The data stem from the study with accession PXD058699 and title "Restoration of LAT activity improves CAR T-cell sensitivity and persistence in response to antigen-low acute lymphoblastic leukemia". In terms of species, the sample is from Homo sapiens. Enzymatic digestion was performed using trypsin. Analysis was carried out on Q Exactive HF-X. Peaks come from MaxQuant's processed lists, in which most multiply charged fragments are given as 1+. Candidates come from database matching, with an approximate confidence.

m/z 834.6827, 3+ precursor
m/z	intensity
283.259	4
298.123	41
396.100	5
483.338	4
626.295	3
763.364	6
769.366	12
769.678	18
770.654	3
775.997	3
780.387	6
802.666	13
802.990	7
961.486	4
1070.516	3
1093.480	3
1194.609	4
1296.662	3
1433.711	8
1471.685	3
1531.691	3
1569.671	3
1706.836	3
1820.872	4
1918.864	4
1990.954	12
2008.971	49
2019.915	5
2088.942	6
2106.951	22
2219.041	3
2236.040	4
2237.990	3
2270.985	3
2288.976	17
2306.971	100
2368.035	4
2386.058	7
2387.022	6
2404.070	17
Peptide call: S(ph)PMSTNSSVHTGS(ph)DVEQDAEK(+4)K(+4)
Chance of being right: 55%
Alternatives: S(ph)PMSTNSSVHT(ph)GSDVEQDAEK(+4)K(+4) (30%)
Taxon: Homo sapiens
Neutral mass: 2501.026 Da
Fragment ions under the best match:
283.259,y2
298.123,b3-H3PO4
396.100,b3
483.338,y4
1070.516,y20-H3PO4 2+
1296.662,y12-H3PO4
1433.711,y13-H3PO4
1531.691,y13
1706.836,y16-H3PO4
1918.864,y17
2008.971,y19-H3PO4
2019.915,y18
2088.942,y19-H2O
2106.951,y19
2237.990,y20